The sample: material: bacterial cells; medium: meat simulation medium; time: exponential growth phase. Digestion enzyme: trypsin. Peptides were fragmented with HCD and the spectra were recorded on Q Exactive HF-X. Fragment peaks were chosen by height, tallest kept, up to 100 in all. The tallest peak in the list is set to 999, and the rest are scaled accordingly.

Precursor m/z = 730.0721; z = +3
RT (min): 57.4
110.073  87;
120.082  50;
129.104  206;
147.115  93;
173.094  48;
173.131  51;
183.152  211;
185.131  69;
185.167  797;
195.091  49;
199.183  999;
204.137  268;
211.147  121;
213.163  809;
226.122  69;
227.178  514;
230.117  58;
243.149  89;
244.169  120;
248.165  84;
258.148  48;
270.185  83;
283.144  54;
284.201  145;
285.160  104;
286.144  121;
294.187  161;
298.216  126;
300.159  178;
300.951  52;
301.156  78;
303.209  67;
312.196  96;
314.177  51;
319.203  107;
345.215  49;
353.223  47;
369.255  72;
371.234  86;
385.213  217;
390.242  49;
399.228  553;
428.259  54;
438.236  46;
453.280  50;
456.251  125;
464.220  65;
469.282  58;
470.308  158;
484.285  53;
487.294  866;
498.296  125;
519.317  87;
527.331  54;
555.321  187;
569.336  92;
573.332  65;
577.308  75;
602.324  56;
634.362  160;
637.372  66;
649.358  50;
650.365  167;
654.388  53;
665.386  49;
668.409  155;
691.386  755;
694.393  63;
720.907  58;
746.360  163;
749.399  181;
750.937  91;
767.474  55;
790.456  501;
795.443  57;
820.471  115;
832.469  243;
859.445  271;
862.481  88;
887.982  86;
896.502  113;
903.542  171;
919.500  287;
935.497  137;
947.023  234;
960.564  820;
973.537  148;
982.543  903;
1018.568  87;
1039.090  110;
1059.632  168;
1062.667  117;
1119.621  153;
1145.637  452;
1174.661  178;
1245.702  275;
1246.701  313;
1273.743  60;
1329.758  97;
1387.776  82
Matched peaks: y(8) (919.500), b(8) (859.445), y(1)-H2O (129.104), y(6) (749.399), b(7) (746.360), y(10) (1119.621), y(4)-NH3 (456.251), y(2) (244.169), y(12) (1329.758), y(1) (147.115), y(7) (862.481), y(9) (1018.568), b(11)-NH3^2 (577.308), b(8)-CH4SO (795.443), y(5) (602.324), imm. F (120.082), y(12)^2 (665.386), y(3) (345.215)
Proposed sequence: KM[+15.9949]EGLGNIPITVGLFEQTPK (confidence 0.90)
Error: +15.3 ppm; Matched intensity: 12%; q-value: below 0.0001; Order not fixed by the main ion series: K1-N7, P9-I10, E16-Q17
Likely co-fragmented peptide: VLADVGLVGFPSVGK (2+), giving y(2) (204.137), b(2) (213.163), b(3) (284.201), y(3) (303.209), y(4) (390.242), b(4) (399.228), y(5) (487.294), b(5) (498.296), b(6) (555.321), y(6) (634.362), b(7) (668.409), y(7) (691.386), b(8) (767.474), y(8) (790.456), y(9) (903.542), y(10) (960.564), y(11) (1059.632), y(12) (1174.661), y(13) (1245.702)